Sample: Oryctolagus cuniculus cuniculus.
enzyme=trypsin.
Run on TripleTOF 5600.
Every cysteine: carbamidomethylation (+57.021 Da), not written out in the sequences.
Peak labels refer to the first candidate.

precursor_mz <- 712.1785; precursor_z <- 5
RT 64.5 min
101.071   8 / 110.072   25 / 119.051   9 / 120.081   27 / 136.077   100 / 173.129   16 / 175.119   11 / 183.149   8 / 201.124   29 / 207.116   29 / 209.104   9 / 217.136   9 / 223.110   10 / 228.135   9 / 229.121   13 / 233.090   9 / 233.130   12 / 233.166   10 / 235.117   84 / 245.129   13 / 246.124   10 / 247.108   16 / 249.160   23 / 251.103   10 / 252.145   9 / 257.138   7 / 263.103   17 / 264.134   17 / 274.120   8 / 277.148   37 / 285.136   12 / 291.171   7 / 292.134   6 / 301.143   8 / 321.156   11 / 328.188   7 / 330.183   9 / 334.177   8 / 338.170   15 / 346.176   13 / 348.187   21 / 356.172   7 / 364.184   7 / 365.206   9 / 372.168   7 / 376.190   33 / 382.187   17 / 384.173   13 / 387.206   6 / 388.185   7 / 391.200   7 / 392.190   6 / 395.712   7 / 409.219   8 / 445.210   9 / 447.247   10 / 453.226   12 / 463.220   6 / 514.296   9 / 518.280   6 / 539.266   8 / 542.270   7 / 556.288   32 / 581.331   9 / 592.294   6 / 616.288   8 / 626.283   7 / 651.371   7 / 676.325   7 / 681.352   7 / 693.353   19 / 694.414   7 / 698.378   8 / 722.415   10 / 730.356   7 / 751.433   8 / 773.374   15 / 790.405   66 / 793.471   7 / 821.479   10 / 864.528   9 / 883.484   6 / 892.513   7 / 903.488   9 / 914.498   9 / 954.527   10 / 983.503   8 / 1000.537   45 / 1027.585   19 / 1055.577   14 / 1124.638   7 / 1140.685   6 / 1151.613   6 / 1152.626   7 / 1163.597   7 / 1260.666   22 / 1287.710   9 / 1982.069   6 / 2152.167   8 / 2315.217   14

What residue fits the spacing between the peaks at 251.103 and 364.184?
A residue mass of 113.084, that of leucine or isoleucine (L/I), matches the observed gap of 113.081.

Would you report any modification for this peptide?
The answer is no.

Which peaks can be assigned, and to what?
ion	m/z
y1 +R	175.119
y3 +AY	409.219
y4 +F	556.288
y5 +H	693.353
y6 +P	790.405
y6+++	264.134
y7 +L	903.488
y8 +P	1000.537
y8+++	334.177
y9 +Y	1163.597
y10 +P	1260.666
y16	1982.069
y18 +AV	2152.167
y19 +Y	2315.217
b2 +YS	251.103
b3 +L	364.184
b5 +FD	626.283
y2-NH3	321.156
y3-NH3	392.190
y4-NH3	539.266
y5-NH3	676.325
y6-NH3	773.374
y8-NH3	983.503
b2-H2O	233.090
b3-H2O	346.176
a2	223.110
internal-DLV	328.188
internal-HFA	356.172
internal-AHR	365.206
internal-LFD	376.190
internal-PHF	382.187
internal-VQY	391.200
internal-PHFA	453.226
internal-SLFD	463.220
internal-PHFAY	616.288
Imm-Q	101.071
Imm-H	110.072
Imm-F	120.081
Imm-Y	136.077

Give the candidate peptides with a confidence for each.
1) YSLFDLVQYIYAVAHRPFLPYPLPHFAYR: 0.99

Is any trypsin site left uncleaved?
Zero missed sites.

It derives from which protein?
NADH dehydrogenase [ubiquinone] 1 alpha subcomplex subunit 9, mitochondrial (NDUFA9, G1TM60), residues 271 to 299.